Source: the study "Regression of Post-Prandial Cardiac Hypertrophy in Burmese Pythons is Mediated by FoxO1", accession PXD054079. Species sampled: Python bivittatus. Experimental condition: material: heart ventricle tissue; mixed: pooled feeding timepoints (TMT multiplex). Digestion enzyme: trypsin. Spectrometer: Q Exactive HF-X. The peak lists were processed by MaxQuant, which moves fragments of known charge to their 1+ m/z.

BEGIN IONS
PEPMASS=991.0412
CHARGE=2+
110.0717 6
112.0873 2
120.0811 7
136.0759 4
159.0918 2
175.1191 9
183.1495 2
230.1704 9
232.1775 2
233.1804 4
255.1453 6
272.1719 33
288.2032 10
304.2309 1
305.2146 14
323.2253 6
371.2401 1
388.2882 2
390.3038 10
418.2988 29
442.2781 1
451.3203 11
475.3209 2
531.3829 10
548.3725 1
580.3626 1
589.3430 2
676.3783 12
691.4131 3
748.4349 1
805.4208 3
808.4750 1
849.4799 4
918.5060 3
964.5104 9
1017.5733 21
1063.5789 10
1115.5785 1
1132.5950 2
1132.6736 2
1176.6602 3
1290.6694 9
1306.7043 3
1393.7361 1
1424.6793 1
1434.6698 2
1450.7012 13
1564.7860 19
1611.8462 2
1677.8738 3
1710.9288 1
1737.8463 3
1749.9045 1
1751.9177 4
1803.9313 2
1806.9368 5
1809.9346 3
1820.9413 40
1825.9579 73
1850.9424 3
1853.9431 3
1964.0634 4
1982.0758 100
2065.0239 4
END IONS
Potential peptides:
- (+304.21)-LLC(+57.02)GTDVLESFAVPR: 0.99
Precursor mass error: +0.2 ppm
Backbone bonds with an ion: 14 of 14
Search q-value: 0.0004
Species: Python bivittatus
Neutral mass: 1980.068 Da
Assigned peaks: 175.1191 [y1], 272.1719 [y2], 371.2401 [y3], 442.2781 [y4], 589.3430 [y5], 676.3783 [y6], 805.4208 [y7], 918.5060 [y8], 1017.5733 [y9], 1132.5950 [y10], 1290.6694 [y12], 1450.7012 [y13], 418.2988 [b1], 531.3829 [b2], 691.4131 [b3], 748.4349 [b4], 849.4799 [b5], 964.5104 [b6], 1063.5789 [b7], 1176.6602 [b8], 255.1453 [y2-NH3], 1115.5785 [y10-NH3], 390.3038 [a1], 112.0873 [immonium R-NH3], 120.0811 [immonium F], 305.2146 [intact tag]